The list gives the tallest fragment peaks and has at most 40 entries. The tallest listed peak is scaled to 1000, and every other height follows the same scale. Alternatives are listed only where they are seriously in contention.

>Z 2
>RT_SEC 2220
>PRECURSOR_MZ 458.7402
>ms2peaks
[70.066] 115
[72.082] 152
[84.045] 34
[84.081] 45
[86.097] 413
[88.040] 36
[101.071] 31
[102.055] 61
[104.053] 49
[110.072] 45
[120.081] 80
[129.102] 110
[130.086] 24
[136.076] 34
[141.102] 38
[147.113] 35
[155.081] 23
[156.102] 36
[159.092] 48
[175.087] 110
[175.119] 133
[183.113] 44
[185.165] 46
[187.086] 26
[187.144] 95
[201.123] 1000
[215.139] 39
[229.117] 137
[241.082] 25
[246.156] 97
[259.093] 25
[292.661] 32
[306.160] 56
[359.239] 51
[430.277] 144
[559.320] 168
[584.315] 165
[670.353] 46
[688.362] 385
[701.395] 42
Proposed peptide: DIEEALAR
Conf.: firm
Mods: none; Chemical formula: C38H65N11O15; Mass error: -0.3 ppm; Bond coverage: 6 of 7; Taxon: Myxococcus xanthus
Fragment ions: Imm-E-H2O = 84.045, Imm-L/I = 86.097, a1+ = 88.040, Imm-E = 102.055, y1+ = 175.119, a2+ = 201.123, b2+ = 229.117, EE-H2O internal = 241.082, y2+ = 246.156, EE internal = 259.093, y3+ = 359.239, y4+ = 430.277, y5+ = 559.320, y6-H2O+ = 670.353, y6+ = 688.362

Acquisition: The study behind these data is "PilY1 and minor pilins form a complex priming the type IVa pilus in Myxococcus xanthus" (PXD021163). The biological source of the sample is Myxococcus xanthus DK 1622. Sample details: strain: DK1622 derivative. The enzyme used for digestion was trypsin. The mass spectrometer was Q Exactive.